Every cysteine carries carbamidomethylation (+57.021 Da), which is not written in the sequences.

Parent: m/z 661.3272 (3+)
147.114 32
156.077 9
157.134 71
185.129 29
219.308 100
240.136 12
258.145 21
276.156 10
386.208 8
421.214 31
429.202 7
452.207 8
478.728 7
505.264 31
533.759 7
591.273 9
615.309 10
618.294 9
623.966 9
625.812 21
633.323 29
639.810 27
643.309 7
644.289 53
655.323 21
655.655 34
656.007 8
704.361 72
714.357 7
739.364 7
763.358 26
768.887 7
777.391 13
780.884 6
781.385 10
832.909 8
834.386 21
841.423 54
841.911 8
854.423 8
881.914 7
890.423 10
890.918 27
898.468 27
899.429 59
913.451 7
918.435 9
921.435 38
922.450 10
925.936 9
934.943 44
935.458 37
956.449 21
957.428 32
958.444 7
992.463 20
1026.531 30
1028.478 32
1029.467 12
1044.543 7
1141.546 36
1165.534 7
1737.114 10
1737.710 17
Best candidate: LADELRAEQDHAQTQEK (secure)
Formula: C81H132N26O32
Monoisotopic mass: 1980.9501 Da
Mass error: +4.9 ppm
Matched intensity: 59%
Measured neutral mass: 1980.960 Da
Stretches of unproven order: L5-E8, T14-Q15
Peak assignments: {"147.114": "y1", "157.134": "a2", "185.129": "b2", "258.145": "y2-H2O", "276.156": "y2", "386.208": "y3-H2O", "421.214": "y7 2+", "429.202": "b4", "478.728": "y8 2+", "505.264": "y4", "615.309": "y5-H2O", "633.323": "y5", "639.810": "b11 2+", "655.323": "p-H2O 3+", "655.655": "p-NH3 3+", "704.361": "y6", "739.364": "b13 2+", "777.391": "y13 2+", "780.884": "b14-H2O 2+", "781.385": "b14-H2O 2+ iso1", "832.909": "y14-H2O 2+", "841.423": "y7", "841.911": "y14 2+", "890.423": "y15-H2O 2+", "890.918": "y15-NH3 2+", "898.468": "b8", "899.429": "y15 2+", "918.435": "b16 2+", "925.936": "y16-H2O 2+", "934.943": "y16 2+", "956.449": "y8", "1026.531": "b9", "1141.546": "b10"}

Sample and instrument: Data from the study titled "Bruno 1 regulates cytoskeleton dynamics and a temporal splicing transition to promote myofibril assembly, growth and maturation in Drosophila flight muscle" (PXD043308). The sample was obtained from Drosophila melanogaster. Sample details: material: flight muscle. The proteins underwent trypsin digestion. Fragmentation: HCD; instrument: Q Exactive HF.